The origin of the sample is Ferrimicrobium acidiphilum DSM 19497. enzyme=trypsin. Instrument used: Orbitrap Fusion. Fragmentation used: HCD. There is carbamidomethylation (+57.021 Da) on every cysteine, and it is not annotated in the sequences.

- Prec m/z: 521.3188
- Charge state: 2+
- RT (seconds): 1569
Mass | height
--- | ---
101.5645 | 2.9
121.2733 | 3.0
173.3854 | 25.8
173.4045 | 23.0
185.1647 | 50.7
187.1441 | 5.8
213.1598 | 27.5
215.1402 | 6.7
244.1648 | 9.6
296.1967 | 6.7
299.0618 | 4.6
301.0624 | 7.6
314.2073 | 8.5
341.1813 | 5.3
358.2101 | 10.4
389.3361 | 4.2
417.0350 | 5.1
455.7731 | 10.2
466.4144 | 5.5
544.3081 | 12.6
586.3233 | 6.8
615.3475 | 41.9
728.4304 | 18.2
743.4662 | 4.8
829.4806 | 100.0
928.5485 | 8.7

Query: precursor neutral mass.
The value is 1040.623 Da, the product of (m/z − 1.00728) and 2.

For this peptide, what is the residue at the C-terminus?
Lysine, K.

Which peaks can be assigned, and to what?
y8	829.4806
a2	185.1647
y6	615.3475
b2	213.1598
y7	728.4304
y5	544.3081
y3	358.2101
y9-H2O++	455.7731
y2	244.1648
y9	928.5485
b3	314.2073
b3-H2O	296.1967
int. TL	215.1402
int. TL-CO	187.1441
y3-NH3	341.1813

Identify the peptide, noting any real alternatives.
- IVTLASVNPK - near certain

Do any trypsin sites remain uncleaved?
No missed sites.

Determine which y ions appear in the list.
y2, y3, y5, y6, y7, y8 and y9.